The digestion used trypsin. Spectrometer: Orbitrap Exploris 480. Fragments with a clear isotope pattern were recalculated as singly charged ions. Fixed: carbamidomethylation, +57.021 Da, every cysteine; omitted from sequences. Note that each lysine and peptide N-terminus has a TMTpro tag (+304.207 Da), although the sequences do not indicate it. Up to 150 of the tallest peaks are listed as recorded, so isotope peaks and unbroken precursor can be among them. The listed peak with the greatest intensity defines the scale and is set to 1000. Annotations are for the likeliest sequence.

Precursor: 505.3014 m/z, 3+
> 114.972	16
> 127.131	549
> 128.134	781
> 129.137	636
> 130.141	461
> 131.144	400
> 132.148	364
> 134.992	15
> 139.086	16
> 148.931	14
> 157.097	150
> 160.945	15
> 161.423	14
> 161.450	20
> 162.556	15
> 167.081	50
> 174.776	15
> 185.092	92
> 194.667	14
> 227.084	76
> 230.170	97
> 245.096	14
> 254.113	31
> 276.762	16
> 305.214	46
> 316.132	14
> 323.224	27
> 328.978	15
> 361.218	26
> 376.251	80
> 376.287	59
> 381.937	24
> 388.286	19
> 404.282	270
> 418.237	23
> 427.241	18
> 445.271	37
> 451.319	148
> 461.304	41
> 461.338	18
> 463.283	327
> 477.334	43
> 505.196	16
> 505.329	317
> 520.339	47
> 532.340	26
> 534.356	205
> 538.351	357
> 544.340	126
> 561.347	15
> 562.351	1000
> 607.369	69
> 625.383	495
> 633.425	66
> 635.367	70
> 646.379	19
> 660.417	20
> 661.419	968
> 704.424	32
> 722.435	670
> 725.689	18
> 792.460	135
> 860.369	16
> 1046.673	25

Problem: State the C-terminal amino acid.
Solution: The residue is lysine (K).

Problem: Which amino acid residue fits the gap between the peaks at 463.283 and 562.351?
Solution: The gap equals 99.068 and corresponds to valine (V), which has a residue mass of 99.068.

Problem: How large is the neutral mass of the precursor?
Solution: Subtract 1.00728 from the m/z and multiply the result by 3: 1512.882 Da.

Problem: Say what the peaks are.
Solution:
  127.13 reporter
  128.13 reporter
  129.14 reporter
  130.14 reporter
  131.14 reporter
  132.15 reporter
  157.10 int(PS-CO)
  167.08 int(PS-H2O)
  185.09 int(PS)
  305.21 tag ion
  316.13 int(MPS)
  376.25 b1
  418.24 y5-H2O²⁺
  427.24 y5²⁺
  445.27 b2-H2O
  451.32 y1
  463.28 b2
  520.34 y2-H2O
  534.36 a3
  538.35 y2
  544.34 b3-H2O
  562.35 b3
  607.37 y3-H2O
  625.38 y3
  633.43 a4
  661.42 b4
  704.42 y4-H2O
  722.44 y4
  792.46 b5

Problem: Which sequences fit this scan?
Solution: ASVVMPSSK
Reliability: near certain, 99%

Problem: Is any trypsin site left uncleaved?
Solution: None were missed.

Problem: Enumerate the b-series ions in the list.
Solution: b1, b2, b3, b4 and b5.

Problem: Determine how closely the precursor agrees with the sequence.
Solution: We calculate m/z 505.3016, so the error is -0.5 ppm.